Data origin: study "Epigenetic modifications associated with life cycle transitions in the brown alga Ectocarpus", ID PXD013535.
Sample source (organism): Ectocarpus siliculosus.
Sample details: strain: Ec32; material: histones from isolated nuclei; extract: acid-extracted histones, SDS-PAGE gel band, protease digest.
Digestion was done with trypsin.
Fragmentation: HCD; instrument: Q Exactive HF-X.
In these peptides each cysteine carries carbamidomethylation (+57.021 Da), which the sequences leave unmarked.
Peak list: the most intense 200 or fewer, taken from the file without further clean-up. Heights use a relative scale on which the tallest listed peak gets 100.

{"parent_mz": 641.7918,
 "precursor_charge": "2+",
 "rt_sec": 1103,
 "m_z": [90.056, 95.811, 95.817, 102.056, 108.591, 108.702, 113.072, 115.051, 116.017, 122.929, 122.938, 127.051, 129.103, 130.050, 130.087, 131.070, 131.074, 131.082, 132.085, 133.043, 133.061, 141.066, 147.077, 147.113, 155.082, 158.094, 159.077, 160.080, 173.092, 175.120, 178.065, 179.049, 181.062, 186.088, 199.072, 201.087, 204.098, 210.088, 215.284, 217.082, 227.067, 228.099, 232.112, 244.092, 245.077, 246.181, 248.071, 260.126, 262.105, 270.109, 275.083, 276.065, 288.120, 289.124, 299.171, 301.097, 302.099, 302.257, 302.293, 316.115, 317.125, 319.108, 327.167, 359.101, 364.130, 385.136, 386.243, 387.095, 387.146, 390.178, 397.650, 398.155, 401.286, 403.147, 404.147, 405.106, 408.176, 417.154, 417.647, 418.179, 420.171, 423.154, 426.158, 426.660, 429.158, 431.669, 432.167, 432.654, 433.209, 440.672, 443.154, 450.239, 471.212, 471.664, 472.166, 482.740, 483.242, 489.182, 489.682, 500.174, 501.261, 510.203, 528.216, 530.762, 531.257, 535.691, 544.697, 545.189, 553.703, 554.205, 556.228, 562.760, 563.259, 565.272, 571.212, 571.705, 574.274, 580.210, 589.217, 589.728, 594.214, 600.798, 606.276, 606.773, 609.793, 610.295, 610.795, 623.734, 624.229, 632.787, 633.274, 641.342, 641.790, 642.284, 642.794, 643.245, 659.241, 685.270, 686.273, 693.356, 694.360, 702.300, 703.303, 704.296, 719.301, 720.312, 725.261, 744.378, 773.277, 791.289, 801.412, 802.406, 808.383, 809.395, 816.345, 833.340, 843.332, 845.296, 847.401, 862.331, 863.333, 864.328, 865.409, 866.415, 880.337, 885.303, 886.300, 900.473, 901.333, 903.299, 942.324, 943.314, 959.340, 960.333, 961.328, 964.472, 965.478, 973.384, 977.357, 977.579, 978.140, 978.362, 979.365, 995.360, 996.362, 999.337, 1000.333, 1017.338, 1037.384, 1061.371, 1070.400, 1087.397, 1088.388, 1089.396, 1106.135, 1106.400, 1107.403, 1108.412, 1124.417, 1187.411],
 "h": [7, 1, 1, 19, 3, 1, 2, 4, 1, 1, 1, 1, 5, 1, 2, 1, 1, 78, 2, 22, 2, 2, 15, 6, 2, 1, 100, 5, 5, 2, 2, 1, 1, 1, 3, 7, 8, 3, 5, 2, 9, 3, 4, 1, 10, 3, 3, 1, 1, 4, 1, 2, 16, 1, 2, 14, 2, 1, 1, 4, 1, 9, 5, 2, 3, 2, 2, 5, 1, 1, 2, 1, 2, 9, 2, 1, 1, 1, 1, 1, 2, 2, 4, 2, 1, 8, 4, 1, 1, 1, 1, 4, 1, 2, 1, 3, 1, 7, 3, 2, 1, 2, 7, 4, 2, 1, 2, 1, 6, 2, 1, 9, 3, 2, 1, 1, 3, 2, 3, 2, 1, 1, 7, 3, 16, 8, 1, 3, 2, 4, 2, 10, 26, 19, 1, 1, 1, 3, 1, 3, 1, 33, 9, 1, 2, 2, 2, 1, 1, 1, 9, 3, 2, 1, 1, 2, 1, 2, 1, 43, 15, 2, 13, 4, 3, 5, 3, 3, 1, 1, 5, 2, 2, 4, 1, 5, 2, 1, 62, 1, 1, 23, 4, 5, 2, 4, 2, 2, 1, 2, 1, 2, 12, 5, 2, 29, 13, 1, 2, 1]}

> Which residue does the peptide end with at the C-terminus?
K, that is, lysine.

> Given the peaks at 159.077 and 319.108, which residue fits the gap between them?
Between the peaks lies a gap of 160.031, matching cysteine (C) with carbamidomethylation, for which the residue mass is 160.031.

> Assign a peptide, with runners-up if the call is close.
ASCVGDKDGM(ox)VK
Certainty: high, 99%
Runners-up: nothing close

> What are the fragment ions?
147.113 → y(1)+
246.181 → y(2)+
450.239 → y(4)+
565.272 → y(5)+
693.356 → y(6)+
808.383 → y(7)+
865.409 → y(8)+
433.209 → y(8)++
964.472 → y(9)+
482.740 → y(9)++
562.760 → y(10)++
606.276 → y(11)++
159.077 → b(2)+
319.108 → b(3)+
418.179 → b(4)+
833.340 → b(8)+
1037.384 → b(10)+
129.103 → y(1)-H2O+
130.087 → y(1)-NH3+
386.243 → y(4)-CH4SO+
801.412 → y(8)-CH4SO+
847.401 → y(8)-H2O+
530.762 → y(10)-CH4SO++
574.274 → y(11)-CH4SO++
141.066 → b(2)-H2O+
301.097 → b(3)-H2O+
408.176 → b(8)-H2O++
510.203 → b(10)-H2O++
131.082 → a(2)+
390.178 → a(4)+
609.793 → precursor-CH4SO++
632.787 → precursor-H2O++
633.274 → precursor-NH3++
641.790 → precursor++
133.043 → C(cam) immonium
132.085 → a(2)+ 13C
160.080 → b(2)+ 13C
302.099 → b(3)-H2O+ 13C
483.242 → y(9)++ 13C
563.259 → y(10)++ 13C
606.773 → y(11)++ 13C
610.295 → precursor-CH4SO++ 13C
610.795 → precursor-CH4SO++ 13C2
694.360 → y(6)+ 13C
866.415 → y(8)+ 13C
965.478 → y(9)+ 13C

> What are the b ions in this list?
b2, b3, b4, b8 and b10.

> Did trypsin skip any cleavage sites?
1 altogether: after K7.

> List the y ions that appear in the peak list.
y1, y2, y4, y5, y6, y7, y8, y9, y10 and y11.

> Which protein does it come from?
Dihydrolipoyl dehydrogenase (GCSL, D8LBF4), residues 423 to 434.